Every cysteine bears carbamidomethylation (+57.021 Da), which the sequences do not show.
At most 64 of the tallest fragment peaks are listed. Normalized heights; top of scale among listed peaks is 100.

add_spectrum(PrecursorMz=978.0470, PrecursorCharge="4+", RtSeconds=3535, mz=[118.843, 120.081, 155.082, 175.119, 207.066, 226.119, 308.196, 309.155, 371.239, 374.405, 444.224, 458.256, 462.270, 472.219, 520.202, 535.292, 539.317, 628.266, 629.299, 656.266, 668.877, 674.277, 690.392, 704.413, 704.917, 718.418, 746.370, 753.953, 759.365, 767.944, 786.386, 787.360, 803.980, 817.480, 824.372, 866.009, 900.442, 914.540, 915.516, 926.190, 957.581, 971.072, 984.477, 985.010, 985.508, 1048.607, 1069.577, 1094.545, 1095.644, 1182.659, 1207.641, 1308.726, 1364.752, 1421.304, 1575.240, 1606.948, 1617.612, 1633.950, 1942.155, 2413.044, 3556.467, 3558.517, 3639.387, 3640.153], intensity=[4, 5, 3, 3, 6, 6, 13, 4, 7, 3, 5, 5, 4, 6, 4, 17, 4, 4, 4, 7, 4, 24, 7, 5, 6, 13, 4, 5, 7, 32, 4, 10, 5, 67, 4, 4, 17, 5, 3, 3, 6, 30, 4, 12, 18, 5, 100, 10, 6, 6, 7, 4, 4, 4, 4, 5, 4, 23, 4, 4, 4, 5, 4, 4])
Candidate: RPVPLGPQIHPSGVVVPPIPGPGYSDLIPGPGAGVYPVR
Conf.: 90%
Molecular formula: C183H286N48O47
Theoretical neutral mass: 3908.1465 Da
Precursor error: +3.2 ppm
Matched intensity: 65%
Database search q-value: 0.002
Observed mass: 3908.159 Da
Residues whose order the peaks leave open: R1-H10, P11-G13, P20-L27, P29-G30, P31-A33, G34-Y36, P37-V38
What each peak is: 175.119 y1; 371.239 y3; 690.392 y6; 458.256 y9^2+; 1069.577 y11; 535.292 y11^2+; 1182.659 y12; 985.010 y20^2+; 1095.644 b10; 668.877 b13^2+; 718.418 b14^2+; 767.944 b15^2+; 1633.950 b16; 817.480 b16^2+; 866.009 b17^2+; 914.540 b18^2+; 971.072 b19^2+; 539.317 b10-H2O^2+; 155.082 int(GP); 226.119 int(PQ); 308.196 int(PPI); 309.155 int(PGPG); 462.270 int(PPIPG); 472.219 int(PGPGY); 520.202 int(PGYSD); 985.508 y20^2+ 13C

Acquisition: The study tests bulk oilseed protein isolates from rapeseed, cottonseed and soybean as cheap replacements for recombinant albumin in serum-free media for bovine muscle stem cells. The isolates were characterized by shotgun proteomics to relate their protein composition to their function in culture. The sample: organism: Brassica napus; material: rapeseed protein isolate; extract: alkaline extraction, acid precipitation, soluble at pH 7.2, ultrafiltration 3 kDa. Proteolysis was carried out with trypsin. Acquisition: HCD on Orbitrap Exploris 480.